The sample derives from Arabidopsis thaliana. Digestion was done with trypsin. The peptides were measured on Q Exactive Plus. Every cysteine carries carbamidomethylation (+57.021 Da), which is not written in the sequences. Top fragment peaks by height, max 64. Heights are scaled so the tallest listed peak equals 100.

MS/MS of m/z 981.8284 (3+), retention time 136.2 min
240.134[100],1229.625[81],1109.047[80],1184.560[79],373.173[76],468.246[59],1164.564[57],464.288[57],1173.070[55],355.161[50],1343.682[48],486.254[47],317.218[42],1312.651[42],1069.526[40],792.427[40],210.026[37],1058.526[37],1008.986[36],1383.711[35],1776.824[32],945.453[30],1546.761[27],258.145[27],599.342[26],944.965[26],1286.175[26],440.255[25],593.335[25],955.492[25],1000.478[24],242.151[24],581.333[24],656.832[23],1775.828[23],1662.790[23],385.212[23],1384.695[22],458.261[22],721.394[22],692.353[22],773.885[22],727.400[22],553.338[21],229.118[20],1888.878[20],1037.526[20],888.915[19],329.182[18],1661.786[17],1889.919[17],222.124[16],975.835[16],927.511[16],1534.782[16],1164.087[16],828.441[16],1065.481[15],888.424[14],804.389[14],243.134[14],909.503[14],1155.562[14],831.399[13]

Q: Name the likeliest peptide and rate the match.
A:
  EKDILQTVQLNDYAKDNYAQEFGIK [0.99]

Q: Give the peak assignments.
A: {"y3": 317.218, "y4": 464.288, "y5": 593.335, "y6": 721.394, "y7": 792.427, "y8": 955.492, "y9": 1069.526, "y10": 1184.560, "y11": 1312.651, "y11 2+": 656.832, "y12": 1383.711, "y12 2+": 692.353, "y13": 1546.761, "y13 2+": 773.885, "y14": 1661.786, "y14 2+": 831.399, "y15": 1775.828, "y15 2+": 888.424, "y16": 1888.878, "y16 2+": 944.965, "y17 2+": 1008.986, "y18 2+": 1058.526, "y19 2+": 1109.047, "y20 2+": 1173.070, "y21 2+": 1229.625, "y22 2+": 1286.175, "y23 2+": 1343.682, "b2": 258.145, "b3": 373.173, "b4": 486.254, "b5": 599.342, "b6": 727.400, "b7": 828.441, "b8": 927.511, "y17-NH3 2+": 1000.478, "y20-H2O 2+": 1164.087, "y20-NH3 2+": 1164.564, "b2-H2O": 240.134, "b3-H2O": 355.161, "b4-H2O": 468.246, "b5-H2O": 581.333, "b8-H2O": 909.503, "a4": 458.261, "p-H2O 3+": 975.835, "int(DI)": 229.118, "int(LQ)": 242.151, "int(QTV)": 329.182, "y14 isotope": 1662.790, "y15 isotope": 1776.824}

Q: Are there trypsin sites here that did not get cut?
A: 2, on the C-terminal side of K2 and K15.